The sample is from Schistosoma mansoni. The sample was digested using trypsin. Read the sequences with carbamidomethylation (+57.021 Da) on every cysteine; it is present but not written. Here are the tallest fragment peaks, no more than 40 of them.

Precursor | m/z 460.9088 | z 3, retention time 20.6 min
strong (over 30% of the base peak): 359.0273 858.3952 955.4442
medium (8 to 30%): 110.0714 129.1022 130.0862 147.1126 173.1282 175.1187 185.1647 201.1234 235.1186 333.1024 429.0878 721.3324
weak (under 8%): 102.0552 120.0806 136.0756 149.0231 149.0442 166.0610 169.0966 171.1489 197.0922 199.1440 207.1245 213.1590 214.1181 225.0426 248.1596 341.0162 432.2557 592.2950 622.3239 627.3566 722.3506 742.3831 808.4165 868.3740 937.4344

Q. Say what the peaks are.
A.
y1	147.1126
y2	248.1596
y5	592.2950
y6	721.3324
y7	858.3952
y8	955.4442
b2	213.1590
y1-18	129.1022
y1-17	130.0862
y8-18	937.4344
a2	185.1647
imm E	102.0552
imm H	110.0714

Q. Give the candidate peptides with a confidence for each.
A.
- LVVNPHEENTTK [99%]

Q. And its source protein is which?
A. Putative nadh-ubiquinone oxidoreductase 1, chain (G4VRD9), residues 34 to 45.

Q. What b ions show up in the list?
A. b2.